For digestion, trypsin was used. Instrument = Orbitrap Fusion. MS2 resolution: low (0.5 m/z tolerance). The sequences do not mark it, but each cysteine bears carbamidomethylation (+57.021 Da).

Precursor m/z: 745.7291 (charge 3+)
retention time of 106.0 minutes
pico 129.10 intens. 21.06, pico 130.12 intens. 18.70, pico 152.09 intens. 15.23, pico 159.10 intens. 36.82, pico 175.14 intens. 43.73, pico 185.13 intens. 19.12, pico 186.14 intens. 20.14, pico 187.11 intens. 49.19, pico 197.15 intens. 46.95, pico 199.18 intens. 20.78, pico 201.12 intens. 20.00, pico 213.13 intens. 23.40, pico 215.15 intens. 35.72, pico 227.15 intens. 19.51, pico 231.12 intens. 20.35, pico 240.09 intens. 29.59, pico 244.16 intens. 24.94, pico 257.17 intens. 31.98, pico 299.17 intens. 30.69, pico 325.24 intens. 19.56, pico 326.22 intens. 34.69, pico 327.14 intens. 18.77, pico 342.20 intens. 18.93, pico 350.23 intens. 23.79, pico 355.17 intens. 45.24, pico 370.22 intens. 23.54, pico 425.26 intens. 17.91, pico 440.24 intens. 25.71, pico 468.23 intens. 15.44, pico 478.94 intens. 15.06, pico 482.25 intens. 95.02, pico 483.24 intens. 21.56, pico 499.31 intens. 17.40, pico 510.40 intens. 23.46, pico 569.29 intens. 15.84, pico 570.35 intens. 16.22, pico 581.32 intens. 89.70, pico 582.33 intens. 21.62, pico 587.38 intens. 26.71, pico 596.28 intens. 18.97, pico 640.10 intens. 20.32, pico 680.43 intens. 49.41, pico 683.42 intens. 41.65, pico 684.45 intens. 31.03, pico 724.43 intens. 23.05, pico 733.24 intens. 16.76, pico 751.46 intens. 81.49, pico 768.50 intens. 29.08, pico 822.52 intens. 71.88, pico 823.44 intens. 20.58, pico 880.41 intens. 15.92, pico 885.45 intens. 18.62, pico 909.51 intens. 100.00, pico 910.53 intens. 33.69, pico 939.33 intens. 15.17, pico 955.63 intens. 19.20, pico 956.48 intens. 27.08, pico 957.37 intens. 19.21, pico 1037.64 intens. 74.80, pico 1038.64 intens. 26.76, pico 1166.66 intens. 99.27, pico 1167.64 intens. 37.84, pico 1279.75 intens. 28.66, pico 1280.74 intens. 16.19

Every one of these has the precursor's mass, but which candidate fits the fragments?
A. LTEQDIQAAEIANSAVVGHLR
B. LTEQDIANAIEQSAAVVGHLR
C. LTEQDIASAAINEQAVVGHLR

Candidate B, LTEQDIANAIEQSAAVVGHLR.

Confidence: confident
Interpreted peaks: 175.14 (y1), 187.11 (a2), 197.15 (b2-H2O), 213.13 (y3++), 215.15 (b2), 326.22 (b3-H2O), 425.26 (y3), 478.94 (b9++), 482.25 (y4), 483.24 (y4 isotope), 510.40 (y10-H2O++), 569.29 (b5-H2O), 570.35 (b5-NH3), 581.32 (y5), 582.33 (y5 isotope), 587.38 (b5), 680.43 (y6), 733.24 (y14++), 751.46 (y7), 768.50 (y15++), 822.52 (y8), 823.44 (y8 isotope), 885.45 (b8), 909.51 (y9), 910.53 (y9 isotope), 956.48 (b9), 957.37 (b9 isotope), 1037.64 (y10), 1038.64 (y10 isotope), 1166.66 (y11), 1167.64 (y11 isotope), 1279.75 (y12), 1280.74 (y12 isotope)